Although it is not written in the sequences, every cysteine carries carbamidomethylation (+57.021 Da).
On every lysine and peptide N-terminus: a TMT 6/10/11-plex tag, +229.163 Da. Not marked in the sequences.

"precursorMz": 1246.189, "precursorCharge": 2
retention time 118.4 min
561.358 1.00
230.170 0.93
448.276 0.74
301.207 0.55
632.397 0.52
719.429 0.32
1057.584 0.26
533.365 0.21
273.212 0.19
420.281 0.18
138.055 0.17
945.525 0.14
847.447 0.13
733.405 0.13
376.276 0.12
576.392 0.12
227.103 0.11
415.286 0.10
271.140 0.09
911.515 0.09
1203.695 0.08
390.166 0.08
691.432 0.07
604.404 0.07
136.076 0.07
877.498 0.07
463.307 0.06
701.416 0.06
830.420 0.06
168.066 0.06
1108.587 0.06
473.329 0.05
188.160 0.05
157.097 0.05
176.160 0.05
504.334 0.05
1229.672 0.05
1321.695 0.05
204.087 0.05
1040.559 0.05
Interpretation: AFLASPEYVNLPINGN(deam)GKQ
Match probability: 0.75
Could also be: AFLASPEYVNLPINGNGKQ(deam) (0.15)
Localization is not certain.
From protein: Glutathione S-transferase P (GSTP1, P09211)
Residues: 192-210
Taxon: Homo sapiens
What each peak is for the first candidate:
136.076  Y immonium
227.103  internal PE
230.170  intact tag
273.212  a1+
301.207  b1+
390.166  internal PEY
415.286  internal GK
420.281  a2+
448.276  b2+
504.334  y2+
533.365  a3+
561.358  b3+
604.404  a4+
632.397  b4+
691.432  a5+
701.416  b5-H2O+
719.429  b5+
733.405  y5+
830.420  y6-NH3+
847.447  y6+
945.525  b7+
1040.559  y8-NH3+
1057.584  y8+
1108.587  b8+
1321.695  b10+

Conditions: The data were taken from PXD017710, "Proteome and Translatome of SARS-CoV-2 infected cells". The analysed material came from Homo sapiens. Proteins were proteolysed with trypsin. Mass spectrometer Q Exactive HF, fragmentation HCD.